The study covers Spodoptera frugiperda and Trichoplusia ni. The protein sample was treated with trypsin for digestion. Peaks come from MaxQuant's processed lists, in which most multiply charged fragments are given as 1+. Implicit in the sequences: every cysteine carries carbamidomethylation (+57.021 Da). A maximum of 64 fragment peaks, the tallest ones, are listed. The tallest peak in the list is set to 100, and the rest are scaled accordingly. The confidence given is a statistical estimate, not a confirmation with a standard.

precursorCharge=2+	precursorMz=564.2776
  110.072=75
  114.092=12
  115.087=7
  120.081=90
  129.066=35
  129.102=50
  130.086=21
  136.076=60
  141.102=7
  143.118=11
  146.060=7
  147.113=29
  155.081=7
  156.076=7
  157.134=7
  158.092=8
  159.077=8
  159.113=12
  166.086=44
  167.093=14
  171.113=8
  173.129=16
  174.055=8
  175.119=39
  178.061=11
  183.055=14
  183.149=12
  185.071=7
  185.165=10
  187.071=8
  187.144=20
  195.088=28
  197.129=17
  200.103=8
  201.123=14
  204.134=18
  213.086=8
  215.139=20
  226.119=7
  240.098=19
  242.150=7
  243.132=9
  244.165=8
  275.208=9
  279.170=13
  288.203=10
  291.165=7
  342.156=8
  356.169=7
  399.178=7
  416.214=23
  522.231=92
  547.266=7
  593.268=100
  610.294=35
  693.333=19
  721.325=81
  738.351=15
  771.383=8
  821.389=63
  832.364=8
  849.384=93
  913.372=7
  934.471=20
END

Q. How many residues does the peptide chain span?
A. It contains 9 residues.

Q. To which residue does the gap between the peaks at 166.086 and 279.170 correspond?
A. It works out to 113.084, which fits leucine or isoleucine (L/I) (residue mass 113.084).

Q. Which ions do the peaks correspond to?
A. {"120.08": "immonium F", "136.08": "immonium Y", "166.09": "y1", "279.17": "y2", "522.23": "b4", "593.27": "b5", "693.33": "a6", "721.33": "b6", "821.39": "a7", "832.36": "b7-NH3", "849.38": "b7"}

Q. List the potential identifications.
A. RYSDAQQLF
Assignment confidence: 98%